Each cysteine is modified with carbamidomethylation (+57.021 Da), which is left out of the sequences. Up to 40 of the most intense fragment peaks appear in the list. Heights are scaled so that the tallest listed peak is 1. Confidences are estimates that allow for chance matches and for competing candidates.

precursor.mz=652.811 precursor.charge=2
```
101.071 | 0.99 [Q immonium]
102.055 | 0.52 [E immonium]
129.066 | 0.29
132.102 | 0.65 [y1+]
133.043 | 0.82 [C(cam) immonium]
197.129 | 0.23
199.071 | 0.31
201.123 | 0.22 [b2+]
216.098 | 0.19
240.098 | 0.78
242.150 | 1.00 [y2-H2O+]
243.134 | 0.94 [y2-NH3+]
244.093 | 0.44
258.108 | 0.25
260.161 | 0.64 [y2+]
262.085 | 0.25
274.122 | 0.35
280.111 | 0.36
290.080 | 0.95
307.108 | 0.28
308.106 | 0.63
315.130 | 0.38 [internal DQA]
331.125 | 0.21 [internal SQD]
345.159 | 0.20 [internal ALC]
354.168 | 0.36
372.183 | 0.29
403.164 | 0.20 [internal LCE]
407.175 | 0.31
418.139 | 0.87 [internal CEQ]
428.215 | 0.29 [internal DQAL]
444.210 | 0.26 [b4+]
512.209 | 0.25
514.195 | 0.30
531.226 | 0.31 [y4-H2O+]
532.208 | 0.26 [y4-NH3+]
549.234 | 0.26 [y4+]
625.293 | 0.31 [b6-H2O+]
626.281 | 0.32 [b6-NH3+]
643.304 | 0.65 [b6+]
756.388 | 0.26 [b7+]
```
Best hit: LSQDQALCEQL (prob. 0.99)
PTMs: only the fixed ones
Calculated mass: 1303.6078 Da
Matched intensity: 61%
Bond coverage: 6 of 10
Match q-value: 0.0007
Protein match: UspA domain-containing protein (AXG93_3817s1360, A0A176W1T9)
Location: 227-237
Neutral mass: 1303.607 Da
Order not fixed by the main ion series: L1-S2, Q3-D4, Q5-A6, C8-E9

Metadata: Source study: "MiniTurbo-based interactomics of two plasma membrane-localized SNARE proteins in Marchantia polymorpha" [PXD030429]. The material is from Marchantia polymorpha. Enzyme: trypsin. Precursors were fragmented using HCD; instrument: Q Exactive.